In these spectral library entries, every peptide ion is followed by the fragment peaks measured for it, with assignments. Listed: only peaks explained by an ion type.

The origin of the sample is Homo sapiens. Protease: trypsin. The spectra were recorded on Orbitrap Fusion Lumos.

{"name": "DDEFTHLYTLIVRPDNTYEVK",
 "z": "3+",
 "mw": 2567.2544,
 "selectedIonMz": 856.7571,
 "ms2": [[203.066, 185, "a2+"], [231.061, 535, "b2+"], [246.181, 999, "y2+"], [357.213, 252, "y3-H2O+"], [360.103, 912, "b3+"], [608.225, 206, "b5+"], [717.281, 181, "a6+"], [745.280, 259, "b6+"], [753.377, 306, "y6+"], [851.095, 312, "p-NH3+++"], [912.495, 666, "y15++"], [965.460, 295, "y8+"], [981.027, 501, "y16++"], [981.526, 805, "y16++ isotope"], [1007.486, 210, "b17-NH3++"], [1015.995, 439, "b17++"], [1031.543, 302, "y17++"], [1032.052, 454, "y17++ isotope"], [1088.517, 333, "b18-H2O++"], [1162.050, 547, "b19++"]]}
Match confidence: 99%

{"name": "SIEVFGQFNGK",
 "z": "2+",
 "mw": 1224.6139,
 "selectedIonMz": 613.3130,
 "ms2": [[120.081, 210, "Imm-F"], [129.102, 68, "y1-H2O+"], [130.086, 21, "y1-NH3+"], [147.113, 41, "y1+"], [173.128, 999, "a2+"], [177.102, 74, "internal FG-CO"], [183.112, 53, "b2-H2O+"], [186.086, 40, "internal GQ"], [201.123, 414, "b2+"], [204.134, 52, "y2+"], [205.097, 71, "internal FG"], [215.139, 27, "internal IE-CO"], [229.118, 46, "internal EV"], [243.133, 20, "internal IE"], [262.117, 22, "internal FN"], [318.177, 100, "y3+"], [319.140, 24, "internal FNG"], [330.166, 308, "b3+"], [333.155, 70, "internal FGQ"], [399.199, 36, "y7++"], [401.238, 22, "a4+"], [429.233, 50, "b4+"], [448.218, 34, "y4-NH3+"], [465.245, 152, "y4+"], [576.281, 34, "y5-NH3+"], [593.306, 37, "y5+"], [633.301, 52, "y6-NH3+"], [650.325, 285, "y6+"], [780.371, 66, "y7-NH3+"], [797.392, 430, "y7+"], [879.440, 22, "y8-NH3+"], [896.460, 170, "y8+"], [1025.501, 260, "y9+"]]}
Match confidence: 99%